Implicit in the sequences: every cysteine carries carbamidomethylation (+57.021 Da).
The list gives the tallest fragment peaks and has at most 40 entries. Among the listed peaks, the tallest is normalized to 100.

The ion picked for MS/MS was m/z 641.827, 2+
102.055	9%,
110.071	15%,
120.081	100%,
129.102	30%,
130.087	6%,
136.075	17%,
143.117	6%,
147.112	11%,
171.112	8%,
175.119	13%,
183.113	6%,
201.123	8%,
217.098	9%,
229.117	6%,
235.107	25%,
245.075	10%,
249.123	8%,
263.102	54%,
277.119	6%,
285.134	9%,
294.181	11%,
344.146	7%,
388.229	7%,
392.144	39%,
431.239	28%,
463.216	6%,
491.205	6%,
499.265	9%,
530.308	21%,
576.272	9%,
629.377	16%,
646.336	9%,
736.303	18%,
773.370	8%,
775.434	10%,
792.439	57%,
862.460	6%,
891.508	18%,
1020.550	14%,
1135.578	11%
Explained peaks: y1 (147.112) | y2 (294.181) | y3 (431.239) | y4 (530.308) | y5 (629.377) | y6 (792.439) | y7 (891.508) | y8 (1020.550) | y9 (1135.578) | b2 (263.102) | b3 (392.144) | y1-H2O (129.102) | y1-NH3 (130.087) | a2 (235.107) | int. EV-CO (201.123) | int. EV (229.117) | int. DE (245.075) | int. HF (285.134) | int. DEV (344.146) | int. YVVH (499.265) | imm E (102.055) | imm H (110.071) | imm F (120.081) | imm Y (136.075)
Top hit: FDEVYVVHFK
Conf.: near certain
Elemental formula: C63H87N13O16
Monoisotopic mass: 1281.6394 Da
Backbone bonds with an ion: 9 of 9
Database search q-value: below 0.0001
Source protein: GST C-terminal domain-containing protein (AXG93_369s1470, A0A176VTV8)
Location: 299-308
Residues whose order the peaks leave open: none

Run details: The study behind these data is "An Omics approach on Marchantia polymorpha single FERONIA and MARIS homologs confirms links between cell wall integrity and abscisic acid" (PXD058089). Species of origin: Marchantia polymorpha. The peptides result from digestion with trypsin. Acquired on Q Exactive Plus with HCD.